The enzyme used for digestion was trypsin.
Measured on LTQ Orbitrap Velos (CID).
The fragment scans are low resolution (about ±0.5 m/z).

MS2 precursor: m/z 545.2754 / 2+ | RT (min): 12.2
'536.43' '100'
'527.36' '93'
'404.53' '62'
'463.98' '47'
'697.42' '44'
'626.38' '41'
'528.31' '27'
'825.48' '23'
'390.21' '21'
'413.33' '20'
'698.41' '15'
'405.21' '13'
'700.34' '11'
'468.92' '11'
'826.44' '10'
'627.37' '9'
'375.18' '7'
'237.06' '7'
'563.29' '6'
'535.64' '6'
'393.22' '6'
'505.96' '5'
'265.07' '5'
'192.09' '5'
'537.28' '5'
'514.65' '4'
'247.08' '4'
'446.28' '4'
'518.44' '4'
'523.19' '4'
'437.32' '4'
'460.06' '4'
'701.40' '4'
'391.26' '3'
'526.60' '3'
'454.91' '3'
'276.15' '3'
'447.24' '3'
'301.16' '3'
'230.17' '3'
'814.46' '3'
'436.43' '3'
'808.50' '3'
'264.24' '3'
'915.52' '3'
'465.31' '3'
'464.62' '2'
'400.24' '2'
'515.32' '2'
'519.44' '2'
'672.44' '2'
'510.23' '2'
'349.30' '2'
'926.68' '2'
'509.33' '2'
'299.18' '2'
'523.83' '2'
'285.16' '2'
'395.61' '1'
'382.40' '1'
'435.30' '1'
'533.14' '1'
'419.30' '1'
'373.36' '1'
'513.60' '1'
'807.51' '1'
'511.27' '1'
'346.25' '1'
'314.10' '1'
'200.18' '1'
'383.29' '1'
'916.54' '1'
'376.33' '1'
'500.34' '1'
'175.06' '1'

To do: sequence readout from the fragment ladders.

Neutral precursor mass: 1088.536 Da, from m/z 545.2754 at charge 2+.

y series, C-terminal end first, starting from the mass of water plus a proton (19.018):
y2 276.15: +257.13 = a mass that would fit A + W, or E + K/Q, or R + T
y3 390.21: +114.06 = N
y4 527.36: +137.15 = H
y5 626.38: +99.02 = V
y6 697.42: +71.04 = A
y7 825.48: +128.06 = K/Q
MH+ minus the last y ion: 264.06 = a mass that would fit T + Y

From a start of one proton (1.007), the b ions read from the N-terminal end:
b2 265.07: +264.06 = a mass that would fit T + Y
b3 393.22: +128.15 = K/Q
b5 563.29: +170.07 = a mass that would fit A + V, or G + L/I
b6 700.34: +137.05 = H
b7 814.46: +114.12 = N
b8 915.52: +101.06 = T
Gap between the last b ion and the whole peptide (MH+, less water): 156.01 = R

So far the sequence reads [264.06](K/Q)AVHNTR, with masses in place of the unread parts.

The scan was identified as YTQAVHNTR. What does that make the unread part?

Gap 264.06 -> YT (264.111)
The whole peptide comes to 1088.536 Da, against 1088.536 measured.

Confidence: 99%
Peak annotations: y(2) at 276.15, y(3) at 390.21, y(4) at 527.36, y(4)(2+) at 264.24, y(5) at 626.38, y(6) at 697.42, y(7) at 825.48, y(7)(2+) at 413.33, y(8)(2+) at 463.98, b(2) at 265.07, b(3) at 393.22, b(5) at 563.29, b(6) at 700.34, b(7) at 814.46, b(8) at 915.52, y(7)-17 at 808.50, b(2)-18 at 247.08, b(3)-18 at 375.18, b(4)-18 at 446.28, a(2) at 237.06, precursor-18(2+) at 536.43, b(3)-18 13C at 376.33, y(3) 13C at 391.26, y(4) 13C at 528.31, y(5) 13C at 627.37, y(6) 13C at 698.41, b(6) 13C at 701.40, y(7) 13C at 826.44, b(8) 13C at 916.54